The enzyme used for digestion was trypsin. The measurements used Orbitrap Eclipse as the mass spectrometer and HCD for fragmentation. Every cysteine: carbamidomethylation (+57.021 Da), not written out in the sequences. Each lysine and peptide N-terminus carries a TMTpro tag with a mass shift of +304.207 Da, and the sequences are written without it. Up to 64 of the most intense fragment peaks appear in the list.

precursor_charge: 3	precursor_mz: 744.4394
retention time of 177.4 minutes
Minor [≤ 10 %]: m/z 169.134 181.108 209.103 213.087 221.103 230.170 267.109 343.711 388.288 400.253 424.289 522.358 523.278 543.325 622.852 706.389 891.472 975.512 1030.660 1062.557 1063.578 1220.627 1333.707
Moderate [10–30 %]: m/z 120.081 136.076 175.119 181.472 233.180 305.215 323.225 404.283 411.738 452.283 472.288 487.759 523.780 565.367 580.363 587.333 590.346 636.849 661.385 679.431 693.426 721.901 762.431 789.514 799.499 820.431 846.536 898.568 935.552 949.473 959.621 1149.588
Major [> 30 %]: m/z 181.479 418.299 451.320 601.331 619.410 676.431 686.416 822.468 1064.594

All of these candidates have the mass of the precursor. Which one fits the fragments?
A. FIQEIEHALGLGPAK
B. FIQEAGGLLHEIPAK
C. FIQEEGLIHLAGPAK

It's A: FIQEIEHALGLGPAK. Count the b and y ions that match: 17 for A, 7 for B and 8 for C.

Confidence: confident
Matched peaks: imm(F) 120.081, internal HA-CO 181.108, internal HA 209.103, internal EH 267.109, whole tag 305.215, a1 424.289, y1 451.320, b1 452.283, y2 522.358, b2 565.367, b7 2+ 601.331, y3 619.410, b8 2+ 636.849, y4 676.431, b3 693.426, b10 2+ 721.901, y5 789.514, b4 822.468, y6 846.536, b5 935.552, y7 959.621, y8 1030.660, b6 1064.594